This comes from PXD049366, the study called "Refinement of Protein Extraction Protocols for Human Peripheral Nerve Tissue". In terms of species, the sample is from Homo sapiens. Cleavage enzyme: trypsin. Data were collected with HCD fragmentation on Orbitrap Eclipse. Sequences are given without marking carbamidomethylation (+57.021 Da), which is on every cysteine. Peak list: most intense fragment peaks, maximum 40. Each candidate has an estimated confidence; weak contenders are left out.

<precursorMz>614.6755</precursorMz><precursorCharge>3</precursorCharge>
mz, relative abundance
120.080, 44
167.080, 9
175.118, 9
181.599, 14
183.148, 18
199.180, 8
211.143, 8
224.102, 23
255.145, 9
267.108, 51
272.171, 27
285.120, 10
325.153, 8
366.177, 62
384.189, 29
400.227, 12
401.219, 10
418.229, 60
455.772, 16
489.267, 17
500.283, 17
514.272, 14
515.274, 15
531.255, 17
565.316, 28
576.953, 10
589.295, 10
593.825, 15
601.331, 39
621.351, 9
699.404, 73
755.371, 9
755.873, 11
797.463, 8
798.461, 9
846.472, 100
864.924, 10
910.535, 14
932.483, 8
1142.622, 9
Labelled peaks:
m/z 120.080: immonium F
m/z 175.118: y1
m/z 199.180: a2
m/z 255.145: y2-NH3
m/z 272.171: y2
m/z 384.189: y3-NH3
m/z 455.772: y8(2+)
m/z 500.283: y4
m/z 601.331: y5
m/z 910.535: y8
m/z 932.483: b9
m/z 1142.622: b11
Leading candidate: LLGNQATFSPIVTVEPR
Match confidence: very likely
Modified residues: none
Explained intensity: 26%
Cleavages seen: 6 of 16
Organism: Homo sapiens
Order not fixed by the main ion series: L1-S9, P10-I11, V14-E15